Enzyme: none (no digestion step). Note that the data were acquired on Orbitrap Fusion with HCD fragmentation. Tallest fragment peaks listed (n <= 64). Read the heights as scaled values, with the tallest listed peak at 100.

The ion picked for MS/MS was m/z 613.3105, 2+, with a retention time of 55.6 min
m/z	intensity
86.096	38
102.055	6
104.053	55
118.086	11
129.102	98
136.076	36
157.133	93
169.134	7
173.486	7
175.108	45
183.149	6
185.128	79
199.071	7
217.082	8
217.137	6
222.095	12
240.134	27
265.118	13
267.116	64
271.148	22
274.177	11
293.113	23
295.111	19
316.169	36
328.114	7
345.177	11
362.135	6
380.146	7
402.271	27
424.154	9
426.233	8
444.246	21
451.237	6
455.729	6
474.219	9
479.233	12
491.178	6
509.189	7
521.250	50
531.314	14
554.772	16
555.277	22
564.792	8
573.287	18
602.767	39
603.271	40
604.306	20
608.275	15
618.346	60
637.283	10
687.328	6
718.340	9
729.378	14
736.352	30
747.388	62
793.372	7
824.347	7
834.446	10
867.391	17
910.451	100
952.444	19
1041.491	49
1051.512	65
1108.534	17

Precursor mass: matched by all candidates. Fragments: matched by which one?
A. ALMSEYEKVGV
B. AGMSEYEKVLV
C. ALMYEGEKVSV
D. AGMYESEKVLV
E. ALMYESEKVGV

It is E, ALMYESEKVGV. b and y ions matched in the spectrum: 16 for A, 3 for B, 13 for C, 3 for D and 20 for E.

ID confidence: 0.99
Fragment assignments: 86.096: immonium L/I, 102.055: immonium E, 104.053: immonium M, 118.086: y1+, 136.076: immonium Y, 157.133: a2+, 175.108: y2+, 185.128: b2+, 199.071: int ES-H2O, 217.082: int ES, 265.118: int YE-CO, 267.116: int MY-CO, 274.177: y3+, 293.113: int YE, 295.111: int MY, 316.169: b3+, 345.177: int SEK, 362.135: int YES-H2O, 380.146: int YES, 402.271: y4+, 424.154: int MYE, 444.246: int SEKV, 451.237: a4+, 455.729: y8++, 474.219: int ESEK, 479.233: b4+, 509.189: int YESE, 521.250: y9++, 531.314: y5+, 554.772: b10++, 604.306: precursor-H2O++, 608.275: b5+, 618.346: y6+, 729.378: y7-H2O+, 747.388: y7+, 824.347: b7+, 910.451: y8+, 952.444: b8+, 1041.491: y9+, 1051.512: b9+, 1108.534: b10+